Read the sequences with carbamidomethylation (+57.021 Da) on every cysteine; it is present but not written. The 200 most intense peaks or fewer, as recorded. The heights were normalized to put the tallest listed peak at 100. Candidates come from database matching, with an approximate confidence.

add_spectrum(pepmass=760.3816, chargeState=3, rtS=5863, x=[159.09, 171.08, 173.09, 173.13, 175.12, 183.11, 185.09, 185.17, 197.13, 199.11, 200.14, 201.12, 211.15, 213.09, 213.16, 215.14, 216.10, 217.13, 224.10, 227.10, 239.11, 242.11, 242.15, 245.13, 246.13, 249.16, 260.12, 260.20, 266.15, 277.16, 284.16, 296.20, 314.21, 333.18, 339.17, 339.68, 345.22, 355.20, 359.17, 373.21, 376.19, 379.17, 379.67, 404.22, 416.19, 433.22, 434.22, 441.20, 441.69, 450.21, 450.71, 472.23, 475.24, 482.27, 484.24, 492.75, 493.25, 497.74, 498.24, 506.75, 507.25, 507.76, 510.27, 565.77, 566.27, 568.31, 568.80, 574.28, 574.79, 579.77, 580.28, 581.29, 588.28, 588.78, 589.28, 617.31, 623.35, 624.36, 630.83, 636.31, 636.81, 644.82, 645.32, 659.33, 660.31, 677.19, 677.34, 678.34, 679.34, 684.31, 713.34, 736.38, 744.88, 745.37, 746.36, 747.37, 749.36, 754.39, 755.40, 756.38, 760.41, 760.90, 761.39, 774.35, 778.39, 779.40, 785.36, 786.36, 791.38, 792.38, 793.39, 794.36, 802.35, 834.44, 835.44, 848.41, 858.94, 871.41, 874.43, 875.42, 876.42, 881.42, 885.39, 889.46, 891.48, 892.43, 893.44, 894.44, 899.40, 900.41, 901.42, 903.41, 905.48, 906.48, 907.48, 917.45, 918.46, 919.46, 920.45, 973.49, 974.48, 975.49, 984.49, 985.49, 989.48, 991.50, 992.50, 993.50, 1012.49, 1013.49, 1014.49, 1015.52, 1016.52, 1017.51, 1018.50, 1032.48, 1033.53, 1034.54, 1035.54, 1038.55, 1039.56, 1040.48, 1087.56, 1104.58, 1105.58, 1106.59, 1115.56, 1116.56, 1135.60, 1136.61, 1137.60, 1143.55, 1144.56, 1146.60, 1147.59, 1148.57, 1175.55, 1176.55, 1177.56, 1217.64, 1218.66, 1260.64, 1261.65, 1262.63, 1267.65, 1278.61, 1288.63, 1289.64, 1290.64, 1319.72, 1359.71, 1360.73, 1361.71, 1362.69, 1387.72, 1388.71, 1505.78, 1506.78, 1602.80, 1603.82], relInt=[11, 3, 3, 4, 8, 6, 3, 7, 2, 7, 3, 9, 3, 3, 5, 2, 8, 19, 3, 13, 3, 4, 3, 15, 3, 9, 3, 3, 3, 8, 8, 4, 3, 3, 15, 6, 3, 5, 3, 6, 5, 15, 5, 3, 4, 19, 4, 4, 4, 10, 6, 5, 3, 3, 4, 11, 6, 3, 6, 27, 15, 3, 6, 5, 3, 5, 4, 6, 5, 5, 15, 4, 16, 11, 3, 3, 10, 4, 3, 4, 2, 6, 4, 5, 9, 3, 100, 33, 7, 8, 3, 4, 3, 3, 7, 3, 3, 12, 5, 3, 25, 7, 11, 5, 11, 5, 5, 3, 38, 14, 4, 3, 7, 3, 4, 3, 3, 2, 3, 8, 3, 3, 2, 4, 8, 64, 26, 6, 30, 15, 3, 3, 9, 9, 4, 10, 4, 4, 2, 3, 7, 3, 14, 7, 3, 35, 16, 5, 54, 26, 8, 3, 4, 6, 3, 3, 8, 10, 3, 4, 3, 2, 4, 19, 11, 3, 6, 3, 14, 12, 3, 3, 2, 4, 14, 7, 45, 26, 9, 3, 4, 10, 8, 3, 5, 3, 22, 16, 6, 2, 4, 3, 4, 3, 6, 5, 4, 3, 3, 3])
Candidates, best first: {"WERPDTNLYLVTNPFGGGSR": 0.99}
Chemical formula: C102H151N29O31; Share of listed intensity explained: 65%; Bonds covered: 14 of 19; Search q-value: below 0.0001; Observed mass: 2278.123 Da
Marked peaks: imm W = 159.09, int VT-CO = 173.13, y1 = 175.12, int VT-H2O = 183.11, int PD-CO = 185.09, int LV-CO = 185.17, int VT = 201.12, int PD = 213.09, int LV = 213.16, int TN = 216.10, y2-NH3 = 245.13, y2-NH3 13C = 246.13, int LY-CO = 249.16, int LY = 277.16, int LVT-H2O = 296.20, int LVT = 314.21, y7++ = 339.17, y4-NH3 = 359.17, y4 = 376.19, y5-NH3 = 416.19, y5 = 433.22, y5 13C = 434.22, b7-H2O++ = 441.20, b7-NH3++ = 441.69, b7++ = 450.21, b7++ 13C = 450.71, b3 = 472.23, b8-H2O++ = 497.74, b8-NH3++ = 498.24, b8++ = 506.75, b8++ 13C = 507.25, b8++ 13C2 = 507.76, b9-NH3++ = 579.77, y6 = 580.28, y6 13C = 581.29, b9++ = 588.28, b9++ 13C = 588.78, b10-NH3++ = 636.31, b10-NH3++ 13C = 636.81, b10++ = 644.82, b10++ 13C = 645.32, y7-H2O = 659.33, y7-NH3 = 660.31, y7 = 677.34, y7 13C = 678.34, y7 13C2 = 679.34, b5 = 684.31, b12++ = 744.88, y8-NH3 = 774.35, b6 = 785.36, b6 13C = 786.36, y8 = 791.38, y8 13C = 792.38, y8 13C2 = 793.39, a7 = 871.41, y9 = 892.43, y9 13C = 893.44, y9 13C2 = 894.44, b7 = 899.40, b7 13C = 900.41, b7 13C2 = 901.42, y10-H2O = 973.49, y10-NH3 = 974.48, y10-NH3 13C = 975.49, a8 = 984.49, a8 13C = 985.49, y10 = 991.50, y10 13C = 992.50, y10 13C2 = 993.50, b8 = 1012.49, b8 13C = 1013.49, b8 13C2 = 1014.49, y11-NH3 = 1087.56, y11 = 1104.58, y11 13C = 1105.58, y11 13C2 = 1106.59, b9 = 1175.55, b9 13C = 1176.55, b9 13C2 = 1177.56, a10 = 1260.64, a10 13C = 1261.65, y12 = 1267.65, b10 = 1288.63, b10 13C = 1289.64, b10 13C2 = 1290.64, a11 = 1359.71, b11 = 1387.72, b11 13C = 1388.71, b13 = 1602.80

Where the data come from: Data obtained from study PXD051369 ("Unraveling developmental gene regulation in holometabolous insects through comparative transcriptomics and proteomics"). Source species: Bombyx mori. Recorded for this sample: material: whole animal; time: pupa, day 3 post-pupation; stage: pupa. The protease here was trypsin. Instrument = Orbitrap Exploris 480; fragmentation = HCD.